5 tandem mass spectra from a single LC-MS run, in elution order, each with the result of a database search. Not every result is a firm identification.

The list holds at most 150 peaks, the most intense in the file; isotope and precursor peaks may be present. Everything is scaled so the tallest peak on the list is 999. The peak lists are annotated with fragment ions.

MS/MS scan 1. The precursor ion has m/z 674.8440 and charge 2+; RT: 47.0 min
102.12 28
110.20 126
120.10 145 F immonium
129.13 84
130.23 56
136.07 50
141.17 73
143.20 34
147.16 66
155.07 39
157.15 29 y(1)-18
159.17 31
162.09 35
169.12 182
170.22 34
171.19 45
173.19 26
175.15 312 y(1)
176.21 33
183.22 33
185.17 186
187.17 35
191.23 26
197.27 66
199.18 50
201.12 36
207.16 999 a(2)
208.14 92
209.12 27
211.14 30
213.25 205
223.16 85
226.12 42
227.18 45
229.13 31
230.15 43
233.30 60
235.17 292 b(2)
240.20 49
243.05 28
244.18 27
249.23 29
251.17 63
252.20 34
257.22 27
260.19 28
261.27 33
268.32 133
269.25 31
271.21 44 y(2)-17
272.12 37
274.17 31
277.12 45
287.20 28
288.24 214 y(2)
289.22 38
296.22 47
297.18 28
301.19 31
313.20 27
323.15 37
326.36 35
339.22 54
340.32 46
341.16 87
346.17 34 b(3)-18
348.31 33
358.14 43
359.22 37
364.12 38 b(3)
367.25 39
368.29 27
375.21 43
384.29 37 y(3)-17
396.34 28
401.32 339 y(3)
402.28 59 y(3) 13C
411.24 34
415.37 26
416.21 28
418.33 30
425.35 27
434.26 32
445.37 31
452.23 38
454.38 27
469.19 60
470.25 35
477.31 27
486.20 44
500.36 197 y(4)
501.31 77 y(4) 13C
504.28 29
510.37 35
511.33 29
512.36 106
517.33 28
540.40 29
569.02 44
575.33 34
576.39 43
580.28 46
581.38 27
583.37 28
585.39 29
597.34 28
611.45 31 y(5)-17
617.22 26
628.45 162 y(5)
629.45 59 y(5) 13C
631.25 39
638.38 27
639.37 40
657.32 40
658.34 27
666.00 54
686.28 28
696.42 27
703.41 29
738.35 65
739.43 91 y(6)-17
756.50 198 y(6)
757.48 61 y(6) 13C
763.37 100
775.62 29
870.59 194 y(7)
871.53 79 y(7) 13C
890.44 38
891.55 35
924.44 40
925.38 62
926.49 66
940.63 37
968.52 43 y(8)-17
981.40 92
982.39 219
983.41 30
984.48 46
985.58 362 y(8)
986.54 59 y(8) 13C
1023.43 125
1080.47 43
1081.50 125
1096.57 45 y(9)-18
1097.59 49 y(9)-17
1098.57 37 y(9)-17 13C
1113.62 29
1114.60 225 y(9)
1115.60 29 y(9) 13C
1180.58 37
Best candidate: SFEN[+0.9840]NQQVIIR [weak] / SFENN[+0.9840]QQVIIR [weak]

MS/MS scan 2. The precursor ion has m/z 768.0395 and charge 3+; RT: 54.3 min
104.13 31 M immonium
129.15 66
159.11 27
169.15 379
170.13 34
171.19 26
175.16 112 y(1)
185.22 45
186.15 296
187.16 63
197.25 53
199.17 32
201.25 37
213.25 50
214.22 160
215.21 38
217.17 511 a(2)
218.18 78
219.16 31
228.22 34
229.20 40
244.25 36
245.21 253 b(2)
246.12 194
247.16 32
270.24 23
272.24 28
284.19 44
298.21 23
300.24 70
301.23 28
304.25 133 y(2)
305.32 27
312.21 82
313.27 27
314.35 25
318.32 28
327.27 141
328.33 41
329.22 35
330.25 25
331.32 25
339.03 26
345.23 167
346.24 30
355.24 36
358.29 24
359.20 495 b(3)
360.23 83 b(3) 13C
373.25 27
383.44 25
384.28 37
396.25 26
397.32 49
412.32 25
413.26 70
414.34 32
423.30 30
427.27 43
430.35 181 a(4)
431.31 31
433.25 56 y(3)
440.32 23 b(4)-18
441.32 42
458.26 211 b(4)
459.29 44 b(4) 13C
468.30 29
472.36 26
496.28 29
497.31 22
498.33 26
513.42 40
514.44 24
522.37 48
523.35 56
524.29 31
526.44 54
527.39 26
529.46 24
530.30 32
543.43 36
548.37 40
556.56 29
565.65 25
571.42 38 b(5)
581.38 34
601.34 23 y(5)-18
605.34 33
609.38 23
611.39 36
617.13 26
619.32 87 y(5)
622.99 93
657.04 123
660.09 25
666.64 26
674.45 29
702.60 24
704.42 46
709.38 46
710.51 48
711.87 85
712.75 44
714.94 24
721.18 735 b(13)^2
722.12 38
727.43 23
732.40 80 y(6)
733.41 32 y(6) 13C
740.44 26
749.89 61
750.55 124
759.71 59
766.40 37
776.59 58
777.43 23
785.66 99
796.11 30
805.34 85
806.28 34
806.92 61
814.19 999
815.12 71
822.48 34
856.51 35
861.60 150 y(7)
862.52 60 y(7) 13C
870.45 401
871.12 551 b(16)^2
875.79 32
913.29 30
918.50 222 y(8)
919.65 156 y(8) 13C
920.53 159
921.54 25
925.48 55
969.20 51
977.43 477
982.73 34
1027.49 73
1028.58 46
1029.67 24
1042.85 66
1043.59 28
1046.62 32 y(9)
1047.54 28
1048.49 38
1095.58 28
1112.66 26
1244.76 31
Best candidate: IMNVLGEPVDM[+57.0215]KGEIGEEER [very weak] / IMNVLGE[+57.0215]PVDMKGEIGEEER [very weak] / IMNVLGEPVDMK[+57.0215]GEIGEEER [very weak] / IMNVLGEPVD[+57.0215]MKGEIGEEER [very weak]

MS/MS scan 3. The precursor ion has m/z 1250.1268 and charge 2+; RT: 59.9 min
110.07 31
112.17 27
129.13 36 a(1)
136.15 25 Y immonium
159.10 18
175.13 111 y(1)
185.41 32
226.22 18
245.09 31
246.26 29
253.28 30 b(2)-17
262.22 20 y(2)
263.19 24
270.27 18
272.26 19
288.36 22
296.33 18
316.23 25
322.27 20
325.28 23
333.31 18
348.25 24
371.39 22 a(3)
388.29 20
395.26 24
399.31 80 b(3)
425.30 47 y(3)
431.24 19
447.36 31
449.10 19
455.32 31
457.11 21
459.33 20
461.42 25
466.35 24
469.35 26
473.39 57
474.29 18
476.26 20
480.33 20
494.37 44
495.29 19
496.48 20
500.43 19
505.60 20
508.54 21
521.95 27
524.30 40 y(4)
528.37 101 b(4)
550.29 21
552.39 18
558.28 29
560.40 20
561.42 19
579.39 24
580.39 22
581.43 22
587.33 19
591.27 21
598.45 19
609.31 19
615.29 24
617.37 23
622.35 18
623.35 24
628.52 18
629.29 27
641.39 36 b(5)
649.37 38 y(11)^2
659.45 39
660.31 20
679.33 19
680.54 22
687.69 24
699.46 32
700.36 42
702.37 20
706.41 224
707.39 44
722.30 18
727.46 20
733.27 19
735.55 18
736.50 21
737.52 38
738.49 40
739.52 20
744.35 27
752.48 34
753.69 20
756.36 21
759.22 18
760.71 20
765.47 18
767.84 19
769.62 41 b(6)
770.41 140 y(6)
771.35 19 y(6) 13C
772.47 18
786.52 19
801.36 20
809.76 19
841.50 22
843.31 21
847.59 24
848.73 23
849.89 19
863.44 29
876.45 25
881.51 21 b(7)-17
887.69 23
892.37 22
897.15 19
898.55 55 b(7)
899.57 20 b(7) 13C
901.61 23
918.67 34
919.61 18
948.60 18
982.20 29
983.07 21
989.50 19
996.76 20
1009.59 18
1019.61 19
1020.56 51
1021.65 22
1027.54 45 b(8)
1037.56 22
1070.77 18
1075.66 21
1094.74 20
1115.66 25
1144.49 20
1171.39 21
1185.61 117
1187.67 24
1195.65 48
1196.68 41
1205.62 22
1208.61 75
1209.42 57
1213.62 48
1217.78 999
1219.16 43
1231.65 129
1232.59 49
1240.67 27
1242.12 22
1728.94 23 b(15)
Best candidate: RLEEIKEESSTLTPDM[+15.9949]VVYSR via the M+1 peak [very strong]
Modified residues: oxidation on M16
Theoretical neutral mass: 2497.2370 Da
Explained intensity: 17%
Taxon: Salmonella phage

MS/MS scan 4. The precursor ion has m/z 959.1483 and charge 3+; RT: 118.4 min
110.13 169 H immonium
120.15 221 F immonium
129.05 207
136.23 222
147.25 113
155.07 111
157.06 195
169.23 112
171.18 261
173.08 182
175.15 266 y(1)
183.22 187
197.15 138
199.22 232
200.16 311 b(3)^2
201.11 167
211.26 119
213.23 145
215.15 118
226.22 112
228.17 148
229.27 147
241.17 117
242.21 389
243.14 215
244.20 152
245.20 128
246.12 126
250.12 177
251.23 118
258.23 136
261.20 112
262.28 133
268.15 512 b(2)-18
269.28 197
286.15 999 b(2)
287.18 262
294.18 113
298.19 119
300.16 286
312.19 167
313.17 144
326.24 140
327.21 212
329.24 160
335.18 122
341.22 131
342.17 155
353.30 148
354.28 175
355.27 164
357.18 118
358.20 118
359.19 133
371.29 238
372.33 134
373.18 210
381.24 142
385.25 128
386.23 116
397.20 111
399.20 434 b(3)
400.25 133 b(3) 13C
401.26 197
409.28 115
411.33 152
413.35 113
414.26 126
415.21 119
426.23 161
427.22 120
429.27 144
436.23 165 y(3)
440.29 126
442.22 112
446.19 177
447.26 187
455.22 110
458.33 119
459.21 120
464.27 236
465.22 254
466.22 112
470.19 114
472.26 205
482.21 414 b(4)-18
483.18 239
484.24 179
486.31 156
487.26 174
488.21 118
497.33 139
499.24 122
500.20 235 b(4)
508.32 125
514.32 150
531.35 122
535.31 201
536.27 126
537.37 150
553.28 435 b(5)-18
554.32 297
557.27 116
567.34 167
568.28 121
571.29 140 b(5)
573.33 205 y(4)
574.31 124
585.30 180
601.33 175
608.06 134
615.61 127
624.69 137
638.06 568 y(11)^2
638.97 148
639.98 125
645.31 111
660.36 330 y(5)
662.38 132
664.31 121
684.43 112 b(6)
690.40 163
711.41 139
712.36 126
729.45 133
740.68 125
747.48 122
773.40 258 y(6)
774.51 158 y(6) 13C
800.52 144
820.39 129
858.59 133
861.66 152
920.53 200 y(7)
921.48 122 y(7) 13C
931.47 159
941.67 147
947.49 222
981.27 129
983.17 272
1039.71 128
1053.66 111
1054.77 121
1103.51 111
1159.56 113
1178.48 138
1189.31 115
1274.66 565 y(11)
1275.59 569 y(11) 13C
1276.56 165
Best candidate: [+42.0106]-ENITALDLAGDELGFPGSLFLSHFNR [strong]
Modified residues: acetylation on the N-terminus
Theoretical neutral mass: 2874.4188 Da
Explained intensity: 28%

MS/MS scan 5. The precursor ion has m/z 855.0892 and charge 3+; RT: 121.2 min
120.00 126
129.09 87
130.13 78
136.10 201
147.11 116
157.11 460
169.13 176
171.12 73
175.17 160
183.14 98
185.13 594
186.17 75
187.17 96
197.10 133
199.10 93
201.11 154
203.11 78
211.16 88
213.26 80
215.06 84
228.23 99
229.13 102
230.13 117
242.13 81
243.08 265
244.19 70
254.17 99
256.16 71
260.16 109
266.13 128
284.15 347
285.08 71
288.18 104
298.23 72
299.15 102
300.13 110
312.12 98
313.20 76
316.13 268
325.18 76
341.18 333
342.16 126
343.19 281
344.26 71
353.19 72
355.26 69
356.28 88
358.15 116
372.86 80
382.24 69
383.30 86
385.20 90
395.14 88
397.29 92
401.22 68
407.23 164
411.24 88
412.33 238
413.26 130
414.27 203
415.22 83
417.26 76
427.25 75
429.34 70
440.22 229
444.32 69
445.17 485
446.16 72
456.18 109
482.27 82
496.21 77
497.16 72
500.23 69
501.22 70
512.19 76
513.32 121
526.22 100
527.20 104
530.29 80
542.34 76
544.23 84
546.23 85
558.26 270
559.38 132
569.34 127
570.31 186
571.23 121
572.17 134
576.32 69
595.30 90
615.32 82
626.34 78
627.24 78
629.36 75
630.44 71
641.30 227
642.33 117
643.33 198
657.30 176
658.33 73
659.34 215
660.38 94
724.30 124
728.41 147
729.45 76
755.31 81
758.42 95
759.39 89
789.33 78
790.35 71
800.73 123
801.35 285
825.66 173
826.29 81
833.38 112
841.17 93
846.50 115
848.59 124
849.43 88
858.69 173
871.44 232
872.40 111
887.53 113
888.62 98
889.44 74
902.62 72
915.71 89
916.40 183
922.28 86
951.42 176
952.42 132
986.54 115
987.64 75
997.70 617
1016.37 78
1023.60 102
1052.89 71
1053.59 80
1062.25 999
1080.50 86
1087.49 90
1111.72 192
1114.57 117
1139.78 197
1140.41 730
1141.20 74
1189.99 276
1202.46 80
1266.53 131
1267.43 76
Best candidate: unknown

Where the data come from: This sample is of Salmonella phage SPN3US origin. Sample conditions: material: cells; medium: M9CA medium with glucose. Enzyme: trypsin. The data come from Orbitrap Fusion Lumos. Expect fragment mass errors of up to 0.5 m/z.